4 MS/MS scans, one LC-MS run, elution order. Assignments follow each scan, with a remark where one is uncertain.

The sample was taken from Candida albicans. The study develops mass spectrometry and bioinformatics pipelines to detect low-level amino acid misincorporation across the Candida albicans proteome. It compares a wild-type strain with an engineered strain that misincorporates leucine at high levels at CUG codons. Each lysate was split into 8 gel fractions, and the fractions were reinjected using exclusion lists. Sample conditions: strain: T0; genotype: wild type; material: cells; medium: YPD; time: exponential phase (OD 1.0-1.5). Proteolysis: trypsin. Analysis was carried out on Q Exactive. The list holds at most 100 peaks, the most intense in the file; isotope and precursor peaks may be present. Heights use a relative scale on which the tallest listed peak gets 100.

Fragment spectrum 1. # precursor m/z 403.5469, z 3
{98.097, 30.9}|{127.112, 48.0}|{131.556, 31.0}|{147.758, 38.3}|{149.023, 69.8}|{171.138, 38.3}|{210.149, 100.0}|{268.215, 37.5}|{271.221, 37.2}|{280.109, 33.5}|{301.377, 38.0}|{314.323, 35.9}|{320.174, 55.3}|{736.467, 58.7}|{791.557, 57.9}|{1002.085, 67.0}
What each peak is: 320.174 b2
Leading candidate: YRPETSAEKK (tentative, 60%)

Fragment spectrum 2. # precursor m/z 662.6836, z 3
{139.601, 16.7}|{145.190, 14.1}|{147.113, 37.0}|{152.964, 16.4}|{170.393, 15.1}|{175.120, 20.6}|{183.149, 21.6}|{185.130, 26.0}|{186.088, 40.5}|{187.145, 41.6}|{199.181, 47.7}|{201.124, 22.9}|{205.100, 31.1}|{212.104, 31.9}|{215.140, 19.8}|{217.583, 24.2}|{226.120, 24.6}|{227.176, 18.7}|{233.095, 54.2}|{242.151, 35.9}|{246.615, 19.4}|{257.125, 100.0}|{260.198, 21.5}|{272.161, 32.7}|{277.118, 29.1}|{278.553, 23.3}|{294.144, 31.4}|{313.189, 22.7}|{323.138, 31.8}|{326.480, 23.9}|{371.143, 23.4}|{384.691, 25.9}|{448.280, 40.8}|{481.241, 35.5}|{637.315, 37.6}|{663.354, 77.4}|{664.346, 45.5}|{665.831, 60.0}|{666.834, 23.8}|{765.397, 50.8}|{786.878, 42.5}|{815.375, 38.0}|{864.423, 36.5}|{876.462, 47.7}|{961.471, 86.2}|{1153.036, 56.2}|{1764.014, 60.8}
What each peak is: 147.113 y1; 448.280 y4; 664.346 y6; 765.397 y7; 637.315 y12^2; 665.831 y13^2; 227.176 b2; 199.181 a2; 212.104 internal GPG
Leading candidate: IIQTSIGPGPQETSESLTK (good, 90%)
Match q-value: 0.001

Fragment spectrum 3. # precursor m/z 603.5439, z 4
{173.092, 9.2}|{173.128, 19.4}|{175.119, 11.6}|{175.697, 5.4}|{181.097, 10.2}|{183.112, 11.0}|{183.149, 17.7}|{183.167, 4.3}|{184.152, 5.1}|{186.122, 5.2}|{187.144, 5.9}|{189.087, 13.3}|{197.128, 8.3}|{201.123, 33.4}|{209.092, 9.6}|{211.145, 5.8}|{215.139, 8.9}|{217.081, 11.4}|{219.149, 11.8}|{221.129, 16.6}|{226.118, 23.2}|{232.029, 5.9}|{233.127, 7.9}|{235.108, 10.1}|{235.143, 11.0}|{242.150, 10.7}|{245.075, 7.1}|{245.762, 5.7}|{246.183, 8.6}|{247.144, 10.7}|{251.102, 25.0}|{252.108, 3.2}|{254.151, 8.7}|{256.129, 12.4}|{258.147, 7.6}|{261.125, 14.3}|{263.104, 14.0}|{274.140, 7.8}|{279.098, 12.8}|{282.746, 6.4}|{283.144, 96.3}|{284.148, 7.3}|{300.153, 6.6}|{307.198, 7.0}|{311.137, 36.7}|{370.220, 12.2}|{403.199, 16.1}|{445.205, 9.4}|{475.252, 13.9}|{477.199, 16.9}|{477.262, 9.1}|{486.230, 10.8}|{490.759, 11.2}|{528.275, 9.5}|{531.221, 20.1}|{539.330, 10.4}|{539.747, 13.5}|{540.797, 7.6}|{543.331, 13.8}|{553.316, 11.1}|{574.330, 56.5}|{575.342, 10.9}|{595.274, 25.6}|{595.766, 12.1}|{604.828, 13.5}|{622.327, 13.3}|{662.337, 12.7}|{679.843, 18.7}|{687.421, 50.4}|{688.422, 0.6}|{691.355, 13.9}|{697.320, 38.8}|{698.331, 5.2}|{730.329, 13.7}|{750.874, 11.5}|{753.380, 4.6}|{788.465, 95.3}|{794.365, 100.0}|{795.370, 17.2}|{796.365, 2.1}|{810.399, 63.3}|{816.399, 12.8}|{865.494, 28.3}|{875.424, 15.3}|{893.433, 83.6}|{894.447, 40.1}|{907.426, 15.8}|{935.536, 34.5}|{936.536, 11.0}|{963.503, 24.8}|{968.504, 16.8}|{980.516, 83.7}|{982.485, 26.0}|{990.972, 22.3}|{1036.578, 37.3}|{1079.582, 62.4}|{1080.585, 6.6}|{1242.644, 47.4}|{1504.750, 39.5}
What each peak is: 865.494 y7; 980.516 y8; 490.759 y8^2; 1079.582 y9; 1242.644 y10; 1504.750 y12; 810.399 y13^2; 990.972 y16^2; 189.087 b2; 528.275 b5; 691.355 b6; 907.426 b8; 258.147 y2-17; 963.503 y8-17; 256.129 b5-17^2; 445.205 b8-18^2; 477.199 internal PYTD; 1080.585 y9 M+1
Leading candidate: STNKPYTDFDYVDTYRGLQK (firm, 99%)
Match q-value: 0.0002

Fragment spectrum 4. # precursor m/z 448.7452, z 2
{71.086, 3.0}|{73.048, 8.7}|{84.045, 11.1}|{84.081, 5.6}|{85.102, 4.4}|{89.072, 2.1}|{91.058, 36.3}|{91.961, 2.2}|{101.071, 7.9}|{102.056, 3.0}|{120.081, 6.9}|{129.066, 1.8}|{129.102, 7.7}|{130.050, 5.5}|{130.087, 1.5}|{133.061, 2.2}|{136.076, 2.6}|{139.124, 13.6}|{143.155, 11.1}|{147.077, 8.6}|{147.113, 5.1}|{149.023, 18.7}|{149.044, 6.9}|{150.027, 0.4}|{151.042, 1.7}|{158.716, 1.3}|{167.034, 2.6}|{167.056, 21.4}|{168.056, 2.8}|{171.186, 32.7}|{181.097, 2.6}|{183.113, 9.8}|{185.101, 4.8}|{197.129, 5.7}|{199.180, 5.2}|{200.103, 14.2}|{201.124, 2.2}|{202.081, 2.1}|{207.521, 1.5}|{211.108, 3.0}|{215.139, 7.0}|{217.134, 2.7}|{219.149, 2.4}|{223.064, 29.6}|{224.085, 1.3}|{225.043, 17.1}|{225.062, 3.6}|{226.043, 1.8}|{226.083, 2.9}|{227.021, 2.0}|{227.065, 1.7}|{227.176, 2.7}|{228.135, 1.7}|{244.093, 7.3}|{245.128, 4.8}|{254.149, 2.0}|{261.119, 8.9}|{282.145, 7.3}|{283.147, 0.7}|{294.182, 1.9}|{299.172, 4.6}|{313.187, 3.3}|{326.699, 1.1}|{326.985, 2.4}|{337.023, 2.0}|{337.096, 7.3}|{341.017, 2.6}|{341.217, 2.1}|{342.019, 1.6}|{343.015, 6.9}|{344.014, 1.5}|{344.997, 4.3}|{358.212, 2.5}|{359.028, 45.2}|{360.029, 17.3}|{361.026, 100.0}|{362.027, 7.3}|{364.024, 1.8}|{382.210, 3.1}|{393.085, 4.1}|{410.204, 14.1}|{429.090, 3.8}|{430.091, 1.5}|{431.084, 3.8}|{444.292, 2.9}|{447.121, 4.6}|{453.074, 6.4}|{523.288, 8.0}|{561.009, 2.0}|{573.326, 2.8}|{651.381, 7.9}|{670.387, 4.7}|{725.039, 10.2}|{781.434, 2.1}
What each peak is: 147.077 y1; 261.119 y2; 211.108 b2; 282.145 b3; 410.204 b4; 523.288 b5; 129.066 y1-18; 130.050 y1-17; 244.093 y2-17; 84.045 a1; 183.113 a2; 254.149 a3; 382.210 a4; 101.071 immonium Q; 283.147 b3 M+1
Leading candidate: (pyro)-QVAQLINQ (good, 90%)
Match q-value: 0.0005